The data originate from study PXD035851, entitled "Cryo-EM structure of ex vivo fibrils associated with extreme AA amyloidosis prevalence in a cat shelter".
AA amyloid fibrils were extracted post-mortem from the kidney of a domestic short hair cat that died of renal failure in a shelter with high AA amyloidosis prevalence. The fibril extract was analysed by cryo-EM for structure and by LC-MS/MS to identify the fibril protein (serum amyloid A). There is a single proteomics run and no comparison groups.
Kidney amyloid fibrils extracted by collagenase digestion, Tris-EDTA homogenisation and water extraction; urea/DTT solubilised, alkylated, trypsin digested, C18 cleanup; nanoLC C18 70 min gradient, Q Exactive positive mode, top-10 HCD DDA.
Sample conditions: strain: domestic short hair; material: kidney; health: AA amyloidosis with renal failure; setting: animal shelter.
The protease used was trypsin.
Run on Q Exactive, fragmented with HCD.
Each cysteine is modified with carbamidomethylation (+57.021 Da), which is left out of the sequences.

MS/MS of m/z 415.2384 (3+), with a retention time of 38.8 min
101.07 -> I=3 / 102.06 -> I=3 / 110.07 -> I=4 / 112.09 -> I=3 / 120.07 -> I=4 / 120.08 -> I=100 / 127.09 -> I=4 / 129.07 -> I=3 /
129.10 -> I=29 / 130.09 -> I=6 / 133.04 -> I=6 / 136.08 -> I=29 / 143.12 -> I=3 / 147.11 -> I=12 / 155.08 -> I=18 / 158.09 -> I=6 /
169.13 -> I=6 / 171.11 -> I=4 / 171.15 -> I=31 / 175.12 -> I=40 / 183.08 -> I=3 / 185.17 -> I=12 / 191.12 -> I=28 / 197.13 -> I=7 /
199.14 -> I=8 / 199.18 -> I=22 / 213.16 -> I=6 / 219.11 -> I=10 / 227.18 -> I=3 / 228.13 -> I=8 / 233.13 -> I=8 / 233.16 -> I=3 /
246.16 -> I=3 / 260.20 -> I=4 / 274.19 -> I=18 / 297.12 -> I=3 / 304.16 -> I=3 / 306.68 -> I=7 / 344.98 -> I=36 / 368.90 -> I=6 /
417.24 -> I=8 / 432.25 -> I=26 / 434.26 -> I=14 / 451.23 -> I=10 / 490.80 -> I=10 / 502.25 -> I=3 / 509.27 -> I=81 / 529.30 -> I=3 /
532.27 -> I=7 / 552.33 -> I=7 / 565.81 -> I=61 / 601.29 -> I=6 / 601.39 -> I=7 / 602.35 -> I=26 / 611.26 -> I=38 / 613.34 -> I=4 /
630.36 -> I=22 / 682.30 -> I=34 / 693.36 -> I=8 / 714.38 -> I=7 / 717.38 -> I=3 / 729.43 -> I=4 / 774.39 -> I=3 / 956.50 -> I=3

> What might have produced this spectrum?
IISRDEILER [99%]

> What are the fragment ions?
509.27  y8++
565.81  y9++
175.12  y1
199.18  a2
417.24  y3
714.38  b6
158.09  y1-NH3
102.06  E immonium
304.16  y2
227.18  b2
112.09  R-NH3 immonium
774.39  y6

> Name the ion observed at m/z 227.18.
The identity of the m/z 227.18 peak is b2: the first 2 residues (II), charge 1+.